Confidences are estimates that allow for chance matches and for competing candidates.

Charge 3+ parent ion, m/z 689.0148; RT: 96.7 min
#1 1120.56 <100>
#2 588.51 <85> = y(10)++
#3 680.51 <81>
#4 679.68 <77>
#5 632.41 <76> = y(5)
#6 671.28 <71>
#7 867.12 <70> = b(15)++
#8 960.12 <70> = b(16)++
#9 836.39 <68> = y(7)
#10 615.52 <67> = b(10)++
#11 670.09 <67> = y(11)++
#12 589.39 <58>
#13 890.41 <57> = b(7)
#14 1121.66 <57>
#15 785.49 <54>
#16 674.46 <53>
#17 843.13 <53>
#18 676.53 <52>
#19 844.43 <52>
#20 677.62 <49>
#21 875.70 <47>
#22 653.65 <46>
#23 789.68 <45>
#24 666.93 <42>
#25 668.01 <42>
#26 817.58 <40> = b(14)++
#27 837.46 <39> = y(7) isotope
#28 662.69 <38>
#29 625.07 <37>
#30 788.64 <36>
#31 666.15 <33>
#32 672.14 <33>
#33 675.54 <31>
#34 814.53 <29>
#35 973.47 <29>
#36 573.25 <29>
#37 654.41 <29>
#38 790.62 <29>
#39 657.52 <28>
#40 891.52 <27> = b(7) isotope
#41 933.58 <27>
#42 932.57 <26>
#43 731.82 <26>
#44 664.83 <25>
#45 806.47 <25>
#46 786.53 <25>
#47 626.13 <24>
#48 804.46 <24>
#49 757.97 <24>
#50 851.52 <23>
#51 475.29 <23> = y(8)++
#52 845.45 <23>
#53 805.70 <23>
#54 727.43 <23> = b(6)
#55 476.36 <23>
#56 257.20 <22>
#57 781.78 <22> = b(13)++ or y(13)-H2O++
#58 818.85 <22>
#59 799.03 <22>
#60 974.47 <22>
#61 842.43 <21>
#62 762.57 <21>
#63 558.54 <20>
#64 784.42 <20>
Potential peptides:
1. KVEQLEYPELGM(+15.99)EAVWK (0.99)
Error: -0.6 ppm | Backbone bonds with an ion: 8 of 16 | Observed mass: 2064.023 Da | Order taken from the database: K1-E6, P8-E9, G11-M12, E13-A14

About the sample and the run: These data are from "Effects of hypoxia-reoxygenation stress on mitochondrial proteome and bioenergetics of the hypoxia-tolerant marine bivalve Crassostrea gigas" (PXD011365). Origin (species): Magallana gigas. The sample: material: gill mitochondria; extract: phosphoprotein-enriched mitochondrial proteins. The peptides result from digestion with trypsin. Precursors were fragmented using CID. The fragment scans are low resolution (about ±0.5 m/z).